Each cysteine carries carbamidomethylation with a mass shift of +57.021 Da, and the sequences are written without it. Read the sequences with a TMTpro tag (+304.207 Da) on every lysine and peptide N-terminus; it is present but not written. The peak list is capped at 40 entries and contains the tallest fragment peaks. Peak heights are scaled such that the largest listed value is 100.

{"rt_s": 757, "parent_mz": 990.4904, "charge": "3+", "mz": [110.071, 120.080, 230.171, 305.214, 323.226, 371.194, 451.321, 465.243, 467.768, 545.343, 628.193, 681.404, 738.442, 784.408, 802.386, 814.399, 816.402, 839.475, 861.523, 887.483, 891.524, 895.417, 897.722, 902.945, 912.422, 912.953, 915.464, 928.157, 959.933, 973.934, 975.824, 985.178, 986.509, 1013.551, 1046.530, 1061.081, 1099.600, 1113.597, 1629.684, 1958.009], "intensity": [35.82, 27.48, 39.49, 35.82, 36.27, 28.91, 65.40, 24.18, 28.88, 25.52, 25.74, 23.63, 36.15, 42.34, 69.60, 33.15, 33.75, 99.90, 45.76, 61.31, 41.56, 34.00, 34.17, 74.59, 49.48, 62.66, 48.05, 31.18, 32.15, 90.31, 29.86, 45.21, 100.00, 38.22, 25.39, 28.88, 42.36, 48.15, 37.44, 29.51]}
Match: CFFGVALFCGCGHEALTGTEK
How sure: 99%
Modifications: only the fixed ones
Molecular formula: C119[13C]14H203N29[15N]4O37S3
Theoretical neutral mass: 2968.4531 Da
Explained intensity: 38%
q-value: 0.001
Protein: Myelin proteolipid protein (PLP1, P60201)
Organism: Homo sapiens
Observed mass: 2968.449 Da
Peak identities: 986.509 = b6, 839.475 = y5, 973.934 = b14++, 451.321 = y1, 915.464 = b5, 1099.600 = b7, 738.442 = y4, 110.071 = Imm-H, 305.214 = whole tag, 816.402 = b4, 120.080 = Imm-F, 465.243 = b1, 681.404 = y3

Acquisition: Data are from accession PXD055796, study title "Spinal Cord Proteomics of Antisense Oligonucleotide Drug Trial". The sample was prepared from Homo sapiens. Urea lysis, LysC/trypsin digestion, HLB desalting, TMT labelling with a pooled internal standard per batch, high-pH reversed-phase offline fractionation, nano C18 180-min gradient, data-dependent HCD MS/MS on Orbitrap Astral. The peptides result from digestion with trypsin. Fragmentation was carried out by HCD, with Orbitrap Astral as the instrument.